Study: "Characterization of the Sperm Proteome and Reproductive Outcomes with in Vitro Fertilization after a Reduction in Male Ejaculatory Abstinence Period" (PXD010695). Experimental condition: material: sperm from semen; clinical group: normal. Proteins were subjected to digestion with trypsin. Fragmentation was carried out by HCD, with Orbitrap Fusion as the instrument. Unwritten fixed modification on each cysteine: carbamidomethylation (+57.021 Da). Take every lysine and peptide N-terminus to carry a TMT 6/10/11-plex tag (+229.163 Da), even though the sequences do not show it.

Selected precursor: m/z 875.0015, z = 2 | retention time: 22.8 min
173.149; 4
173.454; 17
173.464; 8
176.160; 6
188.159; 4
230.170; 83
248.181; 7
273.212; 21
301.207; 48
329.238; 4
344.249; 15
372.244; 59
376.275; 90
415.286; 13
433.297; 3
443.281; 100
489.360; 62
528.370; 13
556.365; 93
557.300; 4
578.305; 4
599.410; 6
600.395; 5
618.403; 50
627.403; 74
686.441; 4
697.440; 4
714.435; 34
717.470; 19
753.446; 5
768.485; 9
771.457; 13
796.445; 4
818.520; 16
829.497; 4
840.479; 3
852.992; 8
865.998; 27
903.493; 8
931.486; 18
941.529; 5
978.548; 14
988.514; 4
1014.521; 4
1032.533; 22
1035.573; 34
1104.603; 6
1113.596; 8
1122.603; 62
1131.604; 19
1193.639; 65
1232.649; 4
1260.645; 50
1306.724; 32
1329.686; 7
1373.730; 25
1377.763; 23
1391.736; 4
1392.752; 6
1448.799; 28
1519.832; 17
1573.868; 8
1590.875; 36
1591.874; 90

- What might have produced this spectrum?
  AAALASGCTVEIK [firm, 99%]

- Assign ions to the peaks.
  cleaved tag (230.170), a1+ (273.212), b1+ (301.207), a2+ (344.249), b2+ (372.244), y1+ (376.275), a3+ (415.286), b3+ (443.281), y2+ (489.360), a4+ (528.370), b4+ (556.365), a5+ (599.410), y3-H2O+ (600.395), y3+ (618.403), b5+ (627.403), a6+ (686.441), b6+ (714.435), y4+ (717.470), b7-H2O+ (753.446), b7+ (771.457), y5+ (818.520), p-H2O++ (865.998), a8+ (903.493), b8+ (931.486), y6+ (978.548), b9-H2O+ (1014.521), b9+ (1032.533), y7+ (1035.573), b10-H2O+ (1113.596), y8+ (1122.603), b10+ (1131.604), y9+ (1193.639), a11+ (1232.649), b11+ (1260.645), y10+ (1306.724), b12+ (1373.730), y11+ (1377.763), y12+ (1448.799)